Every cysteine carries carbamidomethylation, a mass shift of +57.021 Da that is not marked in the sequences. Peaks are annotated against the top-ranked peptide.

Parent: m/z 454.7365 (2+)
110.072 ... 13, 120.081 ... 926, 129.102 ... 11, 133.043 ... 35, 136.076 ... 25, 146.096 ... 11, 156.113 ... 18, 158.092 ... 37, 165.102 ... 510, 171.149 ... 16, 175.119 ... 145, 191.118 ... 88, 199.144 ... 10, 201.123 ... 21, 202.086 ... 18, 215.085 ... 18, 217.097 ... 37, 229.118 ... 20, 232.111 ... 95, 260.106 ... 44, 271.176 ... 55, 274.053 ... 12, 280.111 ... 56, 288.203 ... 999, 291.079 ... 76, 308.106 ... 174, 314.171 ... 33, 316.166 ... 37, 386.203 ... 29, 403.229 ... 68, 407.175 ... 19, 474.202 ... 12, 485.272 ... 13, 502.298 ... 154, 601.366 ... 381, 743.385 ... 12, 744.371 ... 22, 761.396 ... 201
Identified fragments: 120.081 [Imm-F], 133.043 [Imm-C(cam)], 158.092 [y1-NH3], 171.149 [internal VV-CO], 175.119 [y1], 199.144 [internal VV], 201.123 [internal DL-CO], 229.118 [internal DL], 232.111 [internal CV-CO], 260.106 [internal CV], 271.176 [y2-NH3], 280.111 [a2], 288.203 [y2], 308.106 [b2], 314.171 [internal VVD], 386.203 [y3-NH3], 403.229 [y3], 407.175 [b3], 474.202 [internal CVVD], 485.272 [y4-NH3], 502.298 [y4], 601.366 [y5], 743.385 [y6-H2O], 744.371 [y6-NH3], 761.396 [y6]
Peptide: FCVVDLR
Chance of being right: 0.99
Runners-up: nothing close
Elemental formula: C40H65N11O11S
Precursor mass error: -0.1 ppm
Intensity explained: 80%

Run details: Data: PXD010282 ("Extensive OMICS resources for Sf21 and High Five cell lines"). Organisms in this study: Spodoptera frugiperda and Trichoplusia ni. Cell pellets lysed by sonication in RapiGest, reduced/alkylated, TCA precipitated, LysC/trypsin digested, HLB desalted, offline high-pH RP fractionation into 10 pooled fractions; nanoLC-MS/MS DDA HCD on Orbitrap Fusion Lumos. Conditions of this sample: strain: Sf21; material: cells; extract: tryptic peptides, high pH reversed-phase prefractionated; method: MaxQuant Andromeda peak list, HCD FTMS. Digestion was done with trypsin. Where isotope peaks gave a fragment's charge, it was converted to its singly charged m/z.